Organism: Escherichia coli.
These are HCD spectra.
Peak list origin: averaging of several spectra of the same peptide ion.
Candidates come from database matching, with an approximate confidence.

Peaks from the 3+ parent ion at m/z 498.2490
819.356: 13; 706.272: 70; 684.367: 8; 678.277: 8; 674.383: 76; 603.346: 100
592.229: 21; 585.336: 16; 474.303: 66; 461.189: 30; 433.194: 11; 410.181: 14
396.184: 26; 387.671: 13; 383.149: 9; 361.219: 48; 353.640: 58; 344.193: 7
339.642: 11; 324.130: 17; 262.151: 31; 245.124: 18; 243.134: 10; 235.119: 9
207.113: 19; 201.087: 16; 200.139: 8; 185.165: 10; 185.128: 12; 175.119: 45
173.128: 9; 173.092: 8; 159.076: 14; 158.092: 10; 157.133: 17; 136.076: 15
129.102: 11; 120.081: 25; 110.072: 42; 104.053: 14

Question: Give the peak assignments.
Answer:
603.346 y5
674.383 y6
706.272 b6
474.303 y4
353.640 b6(2+)
361.219 y3
175.119 y1
110.072 immonium H
262.151 y2
461.189 b4
592.229 b5
245.124 y2-NH3
324.130 b3
157.133 int. IA-CO
201.087 int. AE
585.336 y5-H2O
410.181 b7(2+)
104.053 immonium M
159.076 a2
819.356 b7
185.128 int. IA
433.194 a4
158.092 y1-NH3
243.134 int. EL
383.149 int. HMN
173.092 int. AE-CO
678.277 a6
344.193 y3-NH3

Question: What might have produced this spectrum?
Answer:
1. DAHHMNIAELVSR (very high, 99%)